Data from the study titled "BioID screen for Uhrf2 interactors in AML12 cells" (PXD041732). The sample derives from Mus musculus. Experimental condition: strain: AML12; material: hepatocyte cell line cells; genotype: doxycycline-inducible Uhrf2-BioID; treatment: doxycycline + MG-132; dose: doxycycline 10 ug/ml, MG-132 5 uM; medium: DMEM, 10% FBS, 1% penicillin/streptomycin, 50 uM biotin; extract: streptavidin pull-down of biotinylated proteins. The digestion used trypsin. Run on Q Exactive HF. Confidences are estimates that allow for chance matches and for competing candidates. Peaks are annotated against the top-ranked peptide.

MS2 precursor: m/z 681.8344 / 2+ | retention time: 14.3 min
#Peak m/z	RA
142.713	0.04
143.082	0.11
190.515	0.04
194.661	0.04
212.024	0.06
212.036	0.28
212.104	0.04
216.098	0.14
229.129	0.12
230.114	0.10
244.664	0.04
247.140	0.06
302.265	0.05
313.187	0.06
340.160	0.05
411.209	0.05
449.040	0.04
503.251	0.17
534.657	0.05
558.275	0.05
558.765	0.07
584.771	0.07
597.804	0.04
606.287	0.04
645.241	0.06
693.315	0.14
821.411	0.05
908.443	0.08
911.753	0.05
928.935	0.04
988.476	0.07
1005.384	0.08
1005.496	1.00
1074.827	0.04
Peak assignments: {"606.287": "y5", "693.315": "y6", "821.411": "y7", "411.209": "y7²⁺", "908.443": "y8", "1005.496": "y9", "503.251": "y9²⁺", "143.082": "b2", "230.114": "b3", "988.476": "y9-NH3", "558.275": "y10-H2O²⁺", "558.765": "y10-NH3²⁺", "212.104": "b3-H2O", "340.160": "b4-H2O", "216.098": "int SQ", "313.187": "int PSK"}
What it could be: {"AASQPSKSEQSSR": "99%"}
PTMs: none
Calculated mass: 1361.6535 Da
Source protein: Treacle protein (Tcof1, O08784)
Stretches of unproven order: E9-R13